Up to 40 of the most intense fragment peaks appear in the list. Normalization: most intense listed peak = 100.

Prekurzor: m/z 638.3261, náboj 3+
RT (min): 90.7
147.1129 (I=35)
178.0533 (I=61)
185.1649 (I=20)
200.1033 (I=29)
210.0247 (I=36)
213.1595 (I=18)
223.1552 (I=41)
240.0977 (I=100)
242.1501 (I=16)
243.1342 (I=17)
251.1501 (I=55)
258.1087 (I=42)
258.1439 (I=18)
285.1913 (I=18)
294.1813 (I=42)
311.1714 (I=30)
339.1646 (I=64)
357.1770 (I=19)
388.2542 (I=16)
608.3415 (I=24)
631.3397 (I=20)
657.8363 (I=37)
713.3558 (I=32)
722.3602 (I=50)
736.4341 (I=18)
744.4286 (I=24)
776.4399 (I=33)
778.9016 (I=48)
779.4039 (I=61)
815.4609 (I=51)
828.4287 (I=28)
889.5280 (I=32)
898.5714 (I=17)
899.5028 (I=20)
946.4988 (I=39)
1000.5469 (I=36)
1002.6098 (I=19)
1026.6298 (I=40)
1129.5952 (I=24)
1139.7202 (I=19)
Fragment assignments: y1 +K at 147.11, y2 +F at 294.18, y5 +SQV at 608.34, y6 +K at 736.43, y7 +Y at 899.50, y8 +T at 1000.55, y9 +E at 1129.60, y11 2+ +NA at 657.84, y12 2+ +E at 722.36, y13 2+ +L at 778.90, y14 2+ +V at 828.43, b2 +EQ at 258.11, b3 +V at 357.18, b2-H2O at 240.10, b3-H2O at 339.16, int VL-CO at 185.16, int VL at 213.16, int LE at 243.13, y13 2+ isotope at 779.40
Leading candidate: EQVLENAETYKSQVFK (confident)
Formula: C85H133N21O29
Share of listed intensity explained: 52%
Cleavages seen: 11 of 15
Protein: Tyrosine--tRNA ligase 2 (tyrS2, Q9I5Q3)
Precursor neutral mass: 1911.956 Da
Stretches of unproven order: E1-Q2, N6-A7, S12-V14
Probable second peptide in the scan: HLQANLVILQK (2+, m/z 638.89): b2 at 251.15, y3 at 388.25, b7 at 776.44, b8 at 889.53, y8 at 898.57, b9 at 1002.61, y9 at 1026.63, y10 at 1139.72

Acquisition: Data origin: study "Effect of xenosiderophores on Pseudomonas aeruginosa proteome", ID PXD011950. Organism of origin: Pseudomonas aeruginosa PAO1. Recorded for this sample: strain: PAO1; material: cell lysate; medium: iron-starvation medium. Enzymatic digestion was performed using trypsin. The instrument used was Q Exactive.